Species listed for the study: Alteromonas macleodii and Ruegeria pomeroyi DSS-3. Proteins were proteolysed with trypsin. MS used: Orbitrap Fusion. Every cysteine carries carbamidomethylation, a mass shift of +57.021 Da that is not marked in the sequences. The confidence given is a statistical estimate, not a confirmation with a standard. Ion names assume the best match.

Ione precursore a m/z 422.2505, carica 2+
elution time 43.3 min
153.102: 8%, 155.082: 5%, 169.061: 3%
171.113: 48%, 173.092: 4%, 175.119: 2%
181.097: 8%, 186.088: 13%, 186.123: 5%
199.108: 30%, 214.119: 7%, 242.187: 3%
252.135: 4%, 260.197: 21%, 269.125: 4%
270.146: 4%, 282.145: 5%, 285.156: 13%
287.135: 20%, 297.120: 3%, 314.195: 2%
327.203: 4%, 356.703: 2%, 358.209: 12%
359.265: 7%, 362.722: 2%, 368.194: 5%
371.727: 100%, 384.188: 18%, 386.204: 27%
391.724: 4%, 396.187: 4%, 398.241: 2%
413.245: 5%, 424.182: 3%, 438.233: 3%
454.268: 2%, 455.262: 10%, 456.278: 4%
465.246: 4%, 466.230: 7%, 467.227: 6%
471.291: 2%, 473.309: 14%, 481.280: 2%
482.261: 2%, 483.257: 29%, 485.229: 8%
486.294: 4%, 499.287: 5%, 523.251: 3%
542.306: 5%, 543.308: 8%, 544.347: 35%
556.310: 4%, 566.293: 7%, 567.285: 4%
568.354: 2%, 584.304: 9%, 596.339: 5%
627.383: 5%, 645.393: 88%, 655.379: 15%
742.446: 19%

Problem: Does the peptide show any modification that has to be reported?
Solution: No, nothing to report.

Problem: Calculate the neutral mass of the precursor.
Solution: Neutral mass = 2 × (m/z − 1.00728) = 842.486 Da.

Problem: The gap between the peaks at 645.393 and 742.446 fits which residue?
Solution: Observed difference: 97.053. Matching residue: proline (P). Residue mass: 97.053.

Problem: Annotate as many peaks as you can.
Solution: y2 (260.20), y3 (359.27), y4 (473.31), y5 (544.35), y6 (645.39), y7 (742.45), y7²⁺ (371.73), b2 (199.11), b6 (584.30), y2-H2O (242.19), y4-NH3 (456.28), y6-H2O (627.38), y6-H2O²⁺ (314.20), y7-H2O²⁺ (362.72), b2-H2O (181.10), b3-H2O (282.15), b5-H2O (467.23), b6-H2O (566.29), a2 (171.11), a6 (556.31), p-H2O²⁺ (413.25), internal-TA-H2O (155.08), internal-TA (173.09), internal-AN (186.09), internal-NV-CO (186.12), internal-NV (214.12), internal-PTA-H2O (252.14), internal-TAN-H2O (269.13), internal-PTA (270.15), internal-ANV (285.16), internal-TAN (287.14), internal-NVI (327.20), internal-PTAN (384.19), internal-TANV (386.20), internal-ANVI (398.24), internal-PTANV (483.26), internal-PTANVI (596.34)

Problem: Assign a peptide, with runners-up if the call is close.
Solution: TPTANVIK
Estimated confidence: 0.99
Close rivals: none close